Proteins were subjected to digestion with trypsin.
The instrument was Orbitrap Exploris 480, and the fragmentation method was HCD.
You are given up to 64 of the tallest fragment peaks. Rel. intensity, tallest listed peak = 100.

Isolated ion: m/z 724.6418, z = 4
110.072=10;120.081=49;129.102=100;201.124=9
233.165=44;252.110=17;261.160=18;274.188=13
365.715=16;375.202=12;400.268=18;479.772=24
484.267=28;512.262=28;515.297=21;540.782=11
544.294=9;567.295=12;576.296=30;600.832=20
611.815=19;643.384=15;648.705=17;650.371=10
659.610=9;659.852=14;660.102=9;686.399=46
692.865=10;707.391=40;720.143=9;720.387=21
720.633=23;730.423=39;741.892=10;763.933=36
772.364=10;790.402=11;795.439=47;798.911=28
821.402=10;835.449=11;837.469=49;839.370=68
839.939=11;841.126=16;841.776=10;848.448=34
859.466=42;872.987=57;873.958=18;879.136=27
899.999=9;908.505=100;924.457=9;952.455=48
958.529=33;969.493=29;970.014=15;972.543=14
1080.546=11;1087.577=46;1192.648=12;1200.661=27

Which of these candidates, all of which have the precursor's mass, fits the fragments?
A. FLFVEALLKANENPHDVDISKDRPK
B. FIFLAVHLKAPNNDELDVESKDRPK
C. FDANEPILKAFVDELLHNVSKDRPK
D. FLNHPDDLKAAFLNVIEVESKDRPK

Answer: D
Matched b and y ions by option: 10 for A, 11 for B, 5 for C and 37 for D.

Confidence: 0.99
Ions assigned: 908.505 = y16++; 129.102 = y1-H2O; 839.370 = b7; 872.987 = y15++; 120.081 = F immonium; 837.469 = y14++; 952.455 = b8; 795.439 = y21+++; 1087.577 = y9; 686.399 = y18+++; 233.165 = a2; 859.466 = y7; 707.391 = y12++; 730.423 = y6; 763.933 = y13++; 848.448 = b15++; 958.529 = y8; 576.296 = b10++; 798.911 = b14++; 484.267 = a4; 512.262 = b4; 1200.661 = y10; 879.136 = y23+++; 479.772 = y8++; 720.633 = p-NH3++++ M+1; 720.387 = p-NH3++++; 515.297 = y4; 600.832 = y10++; 611.815 = b11++; 400.268 = y3; 261.160 = b2; 648.705 = y17+++; 252.110 = internal NH; 841.126 = y22+++; 365.715 = y6++; 643.384 = y5; 972.543 = y17++; 375.202 = b3; 567.295 = b10-H2O++; 1192.648 = y21++; 1080.546 = b9; 790.402 = b14-NH3++; 839.939 = b15-NH3++; 540.782 = b9++; 741.892 = b13++; 110.072 = H immonium; 650.371 = y11++; 720.143 = p-H2O++++; 899.999 = y16-NH3++; 544.294 = y9++; 924.457 = a8